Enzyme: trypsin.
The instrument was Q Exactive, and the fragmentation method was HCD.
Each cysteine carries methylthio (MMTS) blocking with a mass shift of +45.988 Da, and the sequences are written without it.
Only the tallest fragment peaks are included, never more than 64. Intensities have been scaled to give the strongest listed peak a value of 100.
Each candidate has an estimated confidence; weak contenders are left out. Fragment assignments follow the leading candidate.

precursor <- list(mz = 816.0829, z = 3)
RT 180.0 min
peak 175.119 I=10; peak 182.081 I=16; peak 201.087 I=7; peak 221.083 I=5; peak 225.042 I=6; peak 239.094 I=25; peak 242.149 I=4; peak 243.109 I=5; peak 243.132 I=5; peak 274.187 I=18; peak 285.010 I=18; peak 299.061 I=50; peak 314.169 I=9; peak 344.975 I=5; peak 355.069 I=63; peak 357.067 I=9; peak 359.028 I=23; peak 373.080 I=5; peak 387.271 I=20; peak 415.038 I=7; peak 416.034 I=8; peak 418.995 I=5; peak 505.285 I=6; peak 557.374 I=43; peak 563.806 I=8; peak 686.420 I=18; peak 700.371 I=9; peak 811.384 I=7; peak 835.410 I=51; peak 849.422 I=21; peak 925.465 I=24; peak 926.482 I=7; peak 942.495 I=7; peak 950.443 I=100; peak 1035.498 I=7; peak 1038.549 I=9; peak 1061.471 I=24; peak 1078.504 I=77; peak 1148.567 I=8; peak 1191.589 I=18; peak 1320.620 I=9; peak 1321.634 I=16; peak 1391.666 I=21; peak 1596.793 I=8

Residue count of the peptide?
21 residues long.

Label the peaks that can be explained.
175.119: y1 +R, 274.187: y2 +V, 387.271: y3 +I, 557.374: y5 +GL, 686.420: y6 +E, 835.410: y7 +C, 950.443: y8 +D, 1078.504: y9 +Q, 1191.589: y10 +L, 1320.620: y11 +E, 1391.666: y12 +A, 243.109: b2 +QN, 700.371: b6, 942.495: b8 +EL, 563.806: b10^2+ +IA, 1061.471: y9-NH3, 811.384: b7-H2O, 925.465: b8-NH3, 1038.549: b9-NH3, 201.087: internal AE, 242.149: internal LQ, 243.132: internal EL, 314.169: internal IAE

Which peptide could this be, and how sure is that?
{"QNLSKEELIAELQDCEGLIVR": 0.99}

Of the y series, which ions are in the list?
y1, y2, y3, y5, y6, y7, y8, y9, y10, y11 and y12.

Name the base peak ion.
The peak at m/z 950.443 is assigned to y8, which represents the last 8 residues (DCEGLIVR), charge 1+.

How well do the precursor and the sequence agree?
The mass error is +1.0 ppm, as the calculated m/z is 816.0821.